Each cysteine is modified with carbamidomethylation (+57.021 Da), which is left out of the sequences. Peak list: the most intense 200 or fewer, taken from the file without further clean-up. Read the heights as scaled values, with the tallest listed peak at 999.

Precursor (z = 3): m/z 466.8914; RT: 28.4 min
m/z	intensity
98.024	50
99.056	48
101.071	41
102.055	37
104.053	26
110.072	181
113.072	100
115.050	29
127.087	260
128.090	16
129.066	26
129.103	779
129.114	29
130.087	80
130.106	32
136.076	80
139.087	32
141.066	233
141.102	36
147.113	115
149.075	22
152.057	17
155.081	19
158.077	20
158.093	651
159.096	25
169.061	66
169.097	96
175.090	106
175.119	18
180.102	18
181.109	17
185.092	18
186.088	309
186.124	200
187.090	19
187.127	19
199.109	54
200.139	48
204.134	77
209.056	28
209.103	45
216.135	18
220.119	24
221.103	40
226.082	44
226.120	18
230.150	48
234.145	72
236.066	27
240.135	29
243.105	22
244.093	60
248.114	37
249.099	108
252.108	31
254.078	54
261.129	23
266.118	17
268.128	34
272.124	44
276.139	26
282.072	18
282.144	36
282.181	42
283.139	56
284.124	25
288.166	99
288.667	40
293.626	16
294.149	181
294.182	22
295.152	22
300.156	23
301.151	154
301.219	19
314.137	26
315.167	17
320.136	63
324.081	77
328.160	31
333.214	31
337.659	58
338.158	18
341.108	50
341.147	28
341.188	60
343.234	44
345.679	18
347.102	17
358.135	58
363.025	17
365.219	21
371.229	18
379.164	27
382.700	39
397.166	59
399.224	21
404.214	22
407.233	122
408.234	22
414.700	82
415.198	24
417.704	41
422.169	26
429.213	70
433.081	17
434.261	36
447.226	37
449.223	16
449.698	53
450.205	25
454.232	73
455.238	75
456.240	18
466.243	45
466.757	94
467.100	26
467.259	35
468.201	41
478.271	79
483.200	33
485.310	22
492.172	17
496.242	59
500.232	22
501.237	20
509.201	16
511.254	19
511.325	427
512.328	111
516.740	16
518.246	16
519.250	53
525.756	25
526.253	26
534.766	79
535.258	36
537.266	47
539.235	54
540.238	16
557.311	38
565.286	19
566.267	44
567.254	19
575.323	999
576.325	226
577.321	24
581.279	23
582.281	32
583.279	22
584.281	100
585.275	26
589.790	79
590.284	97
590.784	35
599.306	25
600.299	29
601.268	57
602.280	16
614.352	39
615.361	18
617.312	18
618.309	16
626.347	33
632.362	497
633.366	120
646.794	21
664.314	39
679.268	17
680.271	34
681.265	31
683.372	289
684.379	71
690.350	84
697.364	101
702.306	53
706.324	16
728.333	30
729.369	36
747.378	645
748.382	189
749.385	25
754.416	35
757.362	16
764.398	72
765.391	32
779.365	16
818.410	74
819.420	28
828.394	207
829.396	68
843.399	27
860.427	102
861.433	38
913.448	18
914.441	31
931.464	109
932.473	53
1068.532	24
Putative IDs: {"AMQHAYLENHGK": "99%"}
Backbone bonds with an ion: 9 of 11 | Source protein: Uncharacterized protein (PBR_0950, D8DTZ4) | Position in protein: 84-95 | Organism: Segatella baroniae | Order not shown by the fragments: M2-Q3, N9-H10
Ions assigned:
147.11: y1
204.13: y2
455.24: y4
584.28: y5
697.36: y6
860.43: y7
931.46: y8
1068.53: y9
534.77: y9(2+)
664.31: y11(2+)
539.24: b5
702.31: b6
129.10: y1-18
130.09: y1-17
186.12: y2-18
566.27: y5-18
567.25: y5-17
843.40: y7-17
913.45: y8-18
914.44: y8-17
525.76: y9-18(2+)
526.25: y9-17(2+)
589.79: y10-18(2+)
590.28: y10-17(2+)
175.09: a2
101.07: immonium Q
102.06: immonium E
104.05: immonium M
110.07: immonium H
136.08: immonium Y
130.11: y1-18 iso1
187.13: y2-18 iso1
456.24: y4 iso1
540.24: b5 iso1
590.78: y10-17(2+) iso1
861.43: y7 iso1
932.47: y8 iso1
Another precursor seems to contribute: NAGDPALM(+15.99)K [z=2] - b2 186.09, y2 294.15, b4 358.14, y3 407.23, y4 478.27, y5 575.32, y6 690.35, y8 818.41

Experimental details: The sample originates from Segatella baroniae B14. Experimental condition: strain: B14; material: cells; medium: M2-B. For digestion, trypsin was used. Fragmentation: HCD; instrument: Q Exactive HF.